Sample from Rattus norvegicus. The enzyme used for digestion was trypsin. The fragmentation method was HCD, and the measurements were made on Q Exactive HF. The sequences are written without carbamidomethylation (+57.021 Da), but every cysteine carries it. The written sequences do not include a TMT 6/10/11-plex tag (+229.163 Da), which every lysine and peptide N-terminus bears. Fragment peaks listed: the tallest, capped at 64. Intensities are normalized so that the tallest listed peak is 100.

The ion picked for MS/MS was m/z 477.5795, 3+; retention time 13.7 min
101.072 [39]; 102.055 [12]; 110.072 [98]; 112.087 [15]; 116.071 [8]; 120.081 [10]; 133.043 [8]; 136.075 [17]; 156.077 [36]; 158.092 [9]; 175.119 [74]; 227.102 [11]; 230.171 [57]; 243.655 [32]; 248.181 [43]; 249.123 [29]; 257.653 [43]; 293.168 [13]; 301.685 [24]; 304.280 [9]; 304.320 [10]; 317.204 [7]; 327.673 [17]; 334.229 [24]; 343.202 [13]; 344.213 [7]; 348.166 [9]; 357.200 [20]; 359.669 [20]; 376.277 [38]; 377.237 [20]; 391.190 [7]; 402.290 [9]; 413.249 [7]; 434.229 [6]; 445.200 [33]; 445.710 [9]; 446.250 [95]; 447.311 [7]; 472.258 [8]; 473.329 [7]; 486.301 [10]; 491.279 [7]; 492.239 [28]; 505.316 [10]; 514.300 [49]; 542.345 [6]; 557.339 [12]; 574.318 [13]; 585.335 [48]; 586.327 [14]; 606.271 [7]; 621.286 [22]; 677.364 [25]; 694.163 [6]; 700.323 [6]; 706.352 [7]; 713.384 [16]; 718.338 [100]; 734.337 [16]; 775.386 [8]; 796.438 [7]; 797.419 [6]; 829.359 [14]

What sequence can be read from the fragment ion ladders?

Precursor m/z = 477.5795, charge = 3+, neutral mass = 1429.717 Da.

y series, C-terminal end first, starting from the mass of water plus a proton (19.018):
y1 175.119: +156.101 = R
y3 391.190: +216.071 = a gap (could be D + T, or E + S, in either order)
y4 492.239: +101.049 = T
y5 621.286: +129.047 = E
y6 718.338: +97.052 = P
Taking the last y ion from MH+ leaves 712.39 = a stretch of undetermined residues

b series from the N-terminal end, starting value H+ (1.007):
b1 377.237: +376.230 = F with the terminal +229.16
b2 514.300: +137.063 = H
b3 585.335: +71.035 = A
b4 713.384: +128.049 = Q

Partial sequence: FHAQPET<216.071>R.

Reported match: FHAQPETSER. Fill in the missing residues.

The gap of 216.071 is SE, calculated 216.075.
Total: 1429.715 Da calculated, 1429.717 Da from the precursor.

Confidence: confident, 99%
Annotation:
101.07 immonium Q
102.06 immonium E
110.07 immonium H
112.09 immonium R-NH3
120.08 immonium F
158.09 y_1-NH3
175.12 y_1
227.10 internal-PE
230.17 cleaved tag
257.65 b_2^2
293.17 b_3^2
357.20 b_4^2
359.67 y_6^2
377.24 b_1
391.19 y_3
486.30 a_2
492.24 y_4
514.30 b_2
557.34 a_3
585.34 b_3
621.29 y_5
700.32 y_6-H2O
713.38 b_4
718.34 y_6
829.36 y_7-NH3